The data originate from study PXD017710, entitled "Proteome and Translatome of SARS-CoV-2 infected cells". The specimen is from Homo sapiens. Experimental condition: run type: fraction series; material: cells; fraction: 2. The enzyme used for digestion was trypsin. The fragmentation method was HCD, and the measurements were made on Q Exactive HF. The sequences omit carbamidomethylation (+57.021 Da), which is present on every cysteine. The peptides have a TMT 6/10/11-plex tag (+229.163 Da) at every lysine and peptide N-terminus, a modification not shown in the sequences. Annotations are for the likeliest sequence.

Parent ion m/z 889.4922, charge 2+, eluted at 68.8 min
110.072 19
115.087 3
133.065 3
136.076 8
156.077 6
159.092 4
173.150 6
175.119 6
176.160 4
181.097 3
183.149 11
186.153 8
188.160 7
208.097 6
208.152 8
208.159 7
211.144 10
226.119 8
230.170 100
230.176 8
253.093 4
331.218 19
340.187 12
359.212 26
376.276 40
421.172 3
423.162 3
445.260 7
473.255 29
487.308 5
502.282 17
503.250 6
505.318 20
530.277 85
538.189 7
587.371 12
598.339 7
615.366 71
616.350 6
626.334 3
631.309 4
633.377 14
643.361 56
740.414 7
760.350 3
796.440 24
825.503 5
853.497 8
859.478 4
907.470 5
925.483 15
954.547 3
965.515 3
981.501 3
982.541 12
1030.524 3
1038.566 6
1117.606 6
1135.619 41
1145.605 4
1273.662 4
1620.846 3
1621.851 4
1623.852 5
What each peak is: 136.08 Y immonium; 183.15 internal-LP-CO; 211.14 internal-LP; 230.17 cleaved tag; 331.22 a1; 340.19 internal-PLE; 359.21 b1; 376.28 y1; 421.17 internal-EYQ; 445.26 a2; 473.26 b2; 487.31 y2-H2O; 502.28 a3; 503.25 internal-PLEY; 505.32 y2; 530.28 b3; 615.37 y3-H2O; 616.35 y3-NH3; 626.33 b4-NH3; 631.31 internal-PLEYQ; 633.38 y3; 643.36 b4; 740.41 b5; 760.35 internal-PLEYQE; 796.44 y4; 825.50 a6; 853.50 b6; 907.47 y5-H2O; 925.48 y5; 954.55 a7; 965.52 b7-NH3; 982.54 b7; 1038.57 y6; 1117.61 y7-H2O; 1135.62 y7; 1145.61 b8; 1273.66 b9
ID: ENGLPLEYQEK (prob. 0.99)
Chemical formula: C74[13C]8H130N16[15N]2O25
Theoretical neutral mass: 1776.9664 Da
Intensity explained: 81%
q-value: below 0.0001
Protein match: Gamma-glutamylcyclotransferase (GGCT, O75223)
Location: 149-159
Species: Homo sapiens
Observed mass: 1776.970 Da
Stretches of unproven order: none